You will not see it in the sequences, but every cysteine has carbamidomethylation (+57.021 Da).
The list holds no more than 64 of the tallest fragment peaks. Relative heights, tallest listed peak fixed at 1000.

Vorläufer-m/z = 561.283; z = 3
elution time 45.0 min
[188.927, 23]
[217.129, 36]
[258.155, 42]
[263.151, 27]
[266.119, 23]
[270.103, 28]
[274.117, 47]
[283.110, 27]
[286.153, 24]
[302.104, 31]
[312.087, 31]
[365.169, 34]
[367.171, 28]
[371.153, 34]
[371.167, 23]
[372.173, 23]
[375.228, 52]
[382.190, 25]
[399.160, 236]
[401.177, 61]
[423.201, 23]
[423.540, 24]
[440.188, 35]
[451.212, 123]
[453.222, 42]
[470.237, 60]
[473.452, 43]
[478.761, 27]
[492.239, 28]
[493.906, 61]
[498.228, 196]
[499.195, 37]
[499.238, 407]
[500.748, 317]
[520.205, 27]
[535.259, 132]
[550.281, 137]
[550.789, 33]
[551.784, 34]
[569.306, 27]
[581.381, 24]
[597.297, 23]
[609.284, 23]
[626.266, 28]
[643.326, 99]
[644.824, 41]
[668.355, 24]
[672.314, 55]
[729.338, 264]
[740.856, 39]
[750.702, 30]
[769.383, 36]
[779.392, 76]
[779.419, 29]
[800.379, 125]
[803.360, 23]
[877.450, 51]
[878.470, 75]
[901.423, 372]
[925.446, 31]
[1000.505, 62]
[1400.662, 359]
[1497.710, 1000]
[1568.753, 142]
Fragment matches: WV-CO internal (258.155), CI internal (274.117), WV internal (286.153), y6(2+) (365.169), TAGH internal (367.171), y3 (375.228), PDW internal (399.160), DWV internal (401.177), y8(2+) (451.212), y9-NH3(2+) (492.239), PDWV internal (498.228), y9(2+) (500.748), y4 (535.259), y10(2+) (550.281), PDWVV internal (597.297), y11(2+) (643.326), y5 (672.314), y6 (729.338), y13-NH3(2+) (740.856), y7 (800.379), y8 (901.423), y9 (1000.505), y12 (1400.662), y13 (1497.710), y14 (1568.753)
Possible identities:
1) IAPDWVVTAGHCISR (secure, 99%)
Mods: only the fixed ones; Chemical formula: C74H116N22O21S; Theoretical neutral mass: 1680.8406 Da; Intensity explained: 70%; Backbone bonds with an ion: 12 of 14; From protein: Chymotrypsin-like elastase family member 3A (CELA3A, P09093); Position in protein: 63-77; Protein's organism: Homo sapiens; Precursor neutral mass: 1680.827 Da; Residues whose order the peaks leave open: I13-R15

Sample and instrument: Protease: trypsin.